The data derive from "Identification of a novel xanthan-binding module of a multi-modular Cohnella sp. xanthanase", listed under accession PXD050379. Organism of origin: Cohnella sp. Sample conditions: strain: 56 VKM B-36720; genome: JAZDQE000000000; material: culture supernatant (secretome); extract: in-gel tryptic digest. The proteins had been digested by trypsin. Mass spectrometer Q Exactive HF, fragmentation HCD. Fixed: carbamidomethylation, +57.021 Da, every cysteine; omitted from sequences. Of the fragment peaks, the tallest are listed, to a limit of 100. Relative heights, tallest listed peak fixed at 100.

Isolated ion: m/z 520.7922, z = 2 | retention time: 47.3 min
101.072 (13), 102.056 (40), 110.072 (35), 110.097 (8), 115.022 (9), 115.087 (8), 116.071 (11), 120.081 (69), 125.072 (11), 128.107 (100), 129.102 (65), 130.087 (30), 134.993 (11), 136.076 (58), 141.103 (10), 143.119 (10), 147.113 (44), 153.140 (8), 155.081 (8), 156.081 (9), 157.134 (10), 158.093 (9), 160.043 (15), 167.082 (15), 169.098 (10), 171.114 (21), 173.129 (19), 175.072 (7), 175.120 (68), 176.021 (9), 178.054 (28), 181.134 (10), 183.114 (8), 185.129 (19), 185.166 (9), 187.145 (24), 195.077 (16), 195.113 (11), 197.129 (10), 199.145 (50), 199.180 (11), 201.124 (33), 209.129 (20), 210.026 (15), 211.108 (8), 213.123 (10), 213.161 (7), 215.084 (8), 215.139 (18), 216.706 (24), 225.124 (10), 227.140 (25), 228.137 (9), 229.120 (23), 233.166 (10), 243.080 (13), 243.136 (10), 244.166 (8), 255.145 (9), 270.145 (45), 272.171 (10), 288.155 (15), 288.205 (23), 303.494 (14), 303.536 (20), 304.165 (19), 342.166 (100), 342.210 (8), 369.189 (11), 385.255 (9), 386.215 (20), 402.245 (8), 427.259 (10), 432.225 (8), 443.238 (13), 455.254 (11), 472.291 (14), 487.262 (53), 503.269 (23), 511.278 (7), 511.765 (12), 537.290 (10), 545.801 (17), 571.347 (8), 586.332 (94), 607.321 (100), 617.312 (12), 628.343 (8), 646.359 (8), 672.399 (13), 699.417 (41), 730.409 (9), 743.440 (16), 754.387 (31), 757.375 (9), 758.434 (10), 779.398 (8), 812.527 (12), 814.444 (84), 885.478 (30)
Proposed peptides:
#1 [+42.0106]-LADIVTPNR (fairly high)
PTMs: acetylation on the N-terminus
Calculated monoisotopic mass: 1039.5662 Da
Error: +3.5 ppm
Share of listed intensity explained: 34%
Order not fixed by the main ion series: P7-N8
Peak assignments: 128.107 (a1), 158.093 (y1-17), 175.120 (y1), 199.145 (a2), 209.129 (b2-18), 227.140 (b2), 342.166 (b3), 369.189 (y3-17), 386.215 (y3), 427.259 (a4), 443.238 (y8(2+)), 455.254 (b4), 487.262 (y4), 586.332 (y5), 699.417 (y6), 814.444 (y7), 885.478 (y8)